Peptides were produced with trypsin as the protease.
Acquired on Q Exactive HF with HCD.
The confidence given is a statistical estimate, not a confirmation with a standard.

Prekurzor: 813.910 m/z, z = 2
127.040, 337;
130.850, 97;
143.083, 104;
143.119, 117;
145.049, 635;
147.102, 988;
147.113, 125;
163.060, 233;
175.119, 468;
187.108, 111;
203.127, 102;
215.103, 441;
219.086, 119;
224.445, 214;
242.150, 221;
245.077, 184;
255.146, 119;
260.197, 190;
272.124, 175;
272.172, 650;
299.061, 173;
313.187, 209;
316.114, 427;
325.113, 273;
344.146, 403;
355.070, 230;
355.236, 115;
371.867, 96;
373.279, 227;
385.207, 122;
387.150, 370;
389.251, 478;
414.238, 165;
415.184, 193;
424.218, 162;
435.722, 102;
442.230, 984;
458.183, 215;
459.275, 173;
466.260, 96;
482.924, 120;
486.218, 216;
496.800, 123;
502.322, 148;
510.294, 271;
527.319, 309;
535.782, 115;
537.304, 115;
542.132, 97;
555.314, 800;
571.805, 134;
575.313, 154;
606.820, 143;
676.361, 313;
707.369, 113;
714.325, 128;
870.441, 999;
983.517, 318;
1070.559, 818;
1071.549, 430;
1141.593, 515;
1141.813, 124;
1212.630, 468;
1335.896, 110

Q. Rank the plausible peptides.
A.
1. VDEAAASLGHTADTLR (very high)

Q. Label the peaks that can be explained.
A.
ion	m/z
y1	175.119
y3	389.251
y5	575.313
y6	676.361
y8	870.441
y8++	435.722
y9	983.517
y10	1070.559
y10++	535.782
y11	1141.593
y12	1212.630
y12++	606.820
b2	215.103
b3	344.146
b4	415.184
b5	486.218
a2	187.108
internal-EAA	272.124
internal-DEA	316.114
internal-DEAA	387.150